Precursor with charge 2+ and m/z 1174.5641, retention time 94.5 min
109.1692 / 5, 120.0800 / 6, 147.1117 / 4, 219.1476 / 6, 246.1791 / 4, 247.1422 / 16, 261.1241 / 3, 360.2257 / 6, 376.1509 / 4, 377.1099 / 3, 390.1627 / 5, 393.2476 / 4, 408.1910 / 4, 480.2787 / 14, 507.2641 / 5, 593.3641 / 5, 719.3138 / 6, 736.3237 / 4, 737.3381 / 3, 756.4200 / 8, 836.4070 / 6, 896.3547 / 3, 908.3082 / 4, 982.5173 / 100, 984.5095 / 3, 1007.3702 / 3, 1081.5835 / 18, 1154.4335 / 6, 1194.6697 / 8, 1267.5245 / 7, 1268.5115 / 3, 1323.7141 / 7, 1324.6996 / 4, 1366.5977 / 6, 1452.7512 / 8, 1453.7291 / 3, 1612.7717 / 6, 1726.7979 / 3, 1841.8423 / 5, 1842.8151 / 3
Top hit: VFIM(+15.99)DNC(+57.02)EELVPEYLSFVK 0.99
Elemental formula: C107H162N22O33S2
Bonds covered: 16 of 18
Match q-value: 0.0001
Order not fixed by the main ion series: V1-F2, P12-E13
Peak annotations: imm. F at 120.0800, y1 at 147.1117, a2 at 219.1476, y2 at 246.1791, b2 at 247.1422, IM(+15.99) internal at 261.1241, b3 at 360.2257, IM(+15.99)D internal at 376.1509, M(+15.99)DN internal at 377.1099, PEY internal at 390.1627, y3 at 393.2476, FIM(+15.99) internal at 408.1910, y4 at 480.2787, b4 at 507.2641, y5 at 593.3641, b6 at 736.3237, y6 at 756.4200, b7 at 896.3547, y8 at 982.5173, y9 at 1081.5835, b9 at 1154.4335, y10 at 1194.6697, b10 at 1267.5245, y11 at 1323.7141, b11 at 1366.5977, y12 at 1452.7512, y13 at 1612.7717, y14 at 1726.7979, y15 at 1841.8423

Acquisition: Source species: Marchantia polymorpha. Sample details: run type: fraction series; material: thallus with rhizoids; pooled conditions: Tak-1, Tak-2, Mpfer-1, Mpmri-1; extract: strong cation exchange fractionation; fraction: SCX fraction 7. Protein digestion was performed with trypsin. Instrument = Q Exactive Plus; fragmentation = HCD.